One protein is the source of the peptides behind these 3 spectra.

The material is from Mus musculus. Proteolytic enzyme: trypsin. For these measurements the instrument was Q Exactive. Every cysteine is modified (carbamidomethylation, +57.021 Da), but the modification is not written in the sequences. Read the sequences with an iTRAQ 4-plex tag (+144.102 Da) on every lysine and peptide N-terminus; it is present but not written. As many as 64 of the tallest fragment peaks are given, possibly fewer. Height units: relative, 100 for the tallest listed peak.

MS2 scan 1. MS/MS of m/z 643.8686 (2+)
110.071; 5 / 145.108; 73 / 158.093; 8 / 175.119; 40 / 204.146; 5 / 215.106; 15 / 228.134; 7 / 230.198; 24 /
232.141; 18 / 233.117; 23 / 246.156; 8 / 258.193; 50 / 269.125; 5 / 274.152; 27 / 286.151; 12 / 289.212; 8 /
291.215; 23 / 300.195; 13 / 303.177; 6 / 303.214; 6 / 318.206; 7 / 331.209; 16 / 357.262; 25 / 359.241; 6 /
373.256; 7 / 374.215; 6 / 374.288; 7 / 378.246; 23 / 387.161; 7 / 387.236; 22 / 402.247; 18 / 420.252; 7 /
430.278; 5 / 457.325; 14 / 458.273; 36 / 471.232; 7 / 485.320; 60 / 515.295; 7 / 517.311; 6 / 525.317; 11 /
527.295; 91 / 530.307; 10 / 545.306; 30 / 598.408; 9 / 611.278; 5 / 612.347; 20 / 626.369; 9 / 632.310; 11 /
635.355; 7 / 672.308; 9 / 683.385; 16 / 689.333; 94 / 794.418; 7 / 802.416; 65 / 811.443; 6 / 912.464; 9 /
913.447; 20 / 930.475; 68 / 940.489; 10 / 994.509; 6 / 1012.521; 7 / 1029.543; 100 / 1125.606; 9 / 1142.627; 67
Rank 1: IVQIGGSNAQR
Match probability: 99%
Peak assignments: 1029.543 = y10, 689.333 = y7, 145.108 = cleaved tag, 930.475 = y9, 802.416 = y8, 485.320 = b3, 258.193 = b1, 175.119 = y1, 357.262 = b2, 230.198 = a1, 913.447 = y9-17, 457.325 = a3, 286.151 = y2-17, 632.310 = y6, 912.464 = y9-18, 672.308 = y7-17, 598.408 = b4, 158.093 = y1-17, 635.355 = prec-17^2, 471.232 = y4-17, 1012.521 = y10-17, 228.134 = internal VQ, 374.215 = y3, 303.177 = y2

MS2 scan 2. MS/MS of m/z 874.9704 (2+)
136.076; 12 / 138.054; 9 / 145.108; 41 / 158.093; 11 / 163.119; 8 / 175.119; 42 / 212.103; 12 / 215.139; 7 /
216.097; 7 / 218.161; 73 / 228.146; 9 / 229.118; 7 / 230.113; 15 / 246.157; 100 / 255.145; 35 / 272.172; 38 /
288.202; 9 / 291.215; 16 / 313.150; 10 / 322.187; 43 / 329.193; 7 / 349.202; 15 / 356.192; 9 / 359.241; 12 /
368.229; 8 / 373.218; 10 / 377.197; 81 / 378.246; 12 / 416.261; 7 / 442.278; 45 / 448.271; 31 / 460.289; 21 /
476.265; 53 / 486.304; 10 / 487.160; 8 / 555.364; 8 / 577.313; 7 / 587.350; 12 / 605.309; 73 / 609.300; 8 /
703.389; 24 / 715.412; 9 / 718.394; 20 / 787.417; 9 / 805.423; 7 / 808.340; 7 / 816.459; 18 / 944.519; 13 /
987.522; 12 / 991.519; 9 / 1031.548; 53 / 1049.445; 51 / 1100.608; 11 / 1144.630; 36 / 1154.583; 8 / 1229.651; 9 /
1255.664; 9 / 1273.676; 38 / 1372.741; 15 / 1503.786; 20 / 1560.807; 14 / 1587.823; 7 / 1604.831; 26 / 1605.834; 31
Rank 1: TMVELSQTQTLTPR
Match probability: 99%
Peak assignments: 246.157 = b1, 377.197 = b2, 605.309 = b4, 218.161 = a1, 476.265 = b3, 1031.548 = y9, 175.119 = y1, 145.108 = cleaved tag, 1273.676 = y11, 272.172 = y2, 1144.630 = y10, 255.145 = y2-17, 448.271 = a3, 718.394 = b5, 1503.786 = y13, 816.459 = y7, 349.202 = a2, 230.113 = internal QT, 1372.741 = y12, 944.519 = y8, 587.350 = y5, 212.103 = internal QT-18, 158.093 = y1-17, 486.304 = y4, 373.218 = y3, 787.417 = b6-18, 715.412 = y6, 1255.664 = y11-18, 356.192 = y3-17, 805.423 = b6, 216.097 = internal SQ, 577.313 = a4, 215.139 = internal TL, 229.118 = internal VE

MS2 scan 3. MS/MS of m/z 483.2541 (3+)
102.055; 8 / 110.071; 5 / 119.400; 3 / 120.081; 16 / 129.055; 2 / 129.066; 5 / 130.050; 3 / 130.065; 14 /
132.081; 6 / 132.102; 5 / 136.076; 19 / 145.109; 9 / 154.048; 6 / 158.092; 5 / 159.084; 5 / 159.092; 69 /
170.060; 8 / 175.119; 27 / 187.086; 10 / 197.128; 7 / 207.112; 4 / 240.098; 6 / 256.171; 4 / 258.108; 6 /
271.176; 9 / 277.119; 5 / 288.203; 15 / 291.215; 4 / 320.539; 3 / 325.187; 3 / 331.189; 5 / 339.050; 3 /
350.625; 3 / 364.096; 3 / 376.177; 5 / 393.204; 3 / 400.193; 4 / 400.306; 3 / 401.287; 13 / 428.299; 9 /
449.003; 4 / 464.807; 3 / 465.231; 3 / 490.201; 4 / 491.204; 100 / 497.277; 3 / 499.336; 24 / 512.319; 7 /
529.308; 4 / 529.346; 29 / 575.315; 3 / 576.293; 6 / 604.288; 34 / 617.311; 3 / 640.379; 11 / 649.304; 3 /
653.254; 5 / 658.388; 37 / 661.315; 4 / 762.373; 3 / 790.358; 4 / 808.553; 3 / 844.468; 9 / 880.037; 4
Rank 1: ACDLWEQILR
Match probability: 99%
Peak assignments: 491.204 = b3, 159.092 = immonium W, 658.388 = y5, 604.288 = b4, 529.346 = y4, 175.119 = y1, 288.203 = y2, 401.287 = y3, 640.379 = y5-18, 145.109 = cleaved tag, 271.176 = y2-17, 844.468 = y6, 102.055 = immonium E, 512.319 = y4-17, 240.098 = internal EQ-18, 576.293 = a4, 258.108 = internal EQ, 376.177 = b2, 158.092 = y1-17

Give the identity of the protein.
Tetratricopeptide repeat protein 38 (Ttc38, A3KMP2).

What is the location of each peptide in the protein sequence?
TMVELSQTQTLTPR (91-104), ACDLWEQILR (123-132), IVQIGGSNAQR (401-411).

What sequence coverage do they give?
35 of the 465 residues, or 8%.